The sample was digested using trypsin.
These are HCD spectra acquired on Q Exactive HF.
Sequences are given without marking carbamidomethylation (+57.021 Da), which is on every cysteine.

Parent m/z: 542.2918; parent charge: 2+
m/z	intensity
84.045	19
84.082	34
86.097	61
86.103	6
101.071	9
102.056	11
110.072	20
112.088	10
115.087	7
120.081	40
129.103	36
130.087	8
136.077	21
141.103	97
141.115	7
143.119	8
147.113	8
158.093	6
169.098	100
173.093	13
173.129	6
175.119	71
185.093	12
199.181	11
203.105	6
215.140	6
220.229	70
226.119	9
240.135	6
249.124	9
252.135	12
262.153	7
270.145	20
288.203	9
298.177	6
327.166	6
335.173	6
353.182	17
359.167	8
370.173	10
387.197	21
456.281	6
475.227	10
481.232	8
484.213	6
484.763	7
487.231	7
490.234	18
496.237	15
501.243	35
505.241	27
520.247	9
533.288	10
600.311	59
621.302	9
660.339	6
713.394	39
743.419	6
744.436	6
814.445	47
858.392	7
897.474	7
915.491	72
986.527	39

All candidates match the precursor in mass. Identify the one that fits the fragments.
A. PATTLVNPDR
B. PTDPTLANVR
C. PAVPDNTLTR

A (PATTLVNPDR).

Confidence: 99%
Interpreted peaks:
86.097,imm. L/I
112.088,imm. R-NH3
141.103,a(2)
158.093,y(1)-NH3
169.098,b(2)
173.093,int(AT)
175.119,y(1)
185.093,int(TT-H2O)
203.105,int(TT)
215.140,int(TL)
252.135,b(3)-H2O
270.145,b(3)
353.182,b(4)-H2O
370.173,y(3)-NH3
387.197,y(3)
484.213,y(4)-NH3
484.763,y(9)-H2O 2+
501.243,y(4)
533.288,precursor-H2O 2+
600.311,y(5)
713.394,y(6)
814.445,y(7)
897.474,y(8)-H2O
915.491,y(8)
986.527,y(9)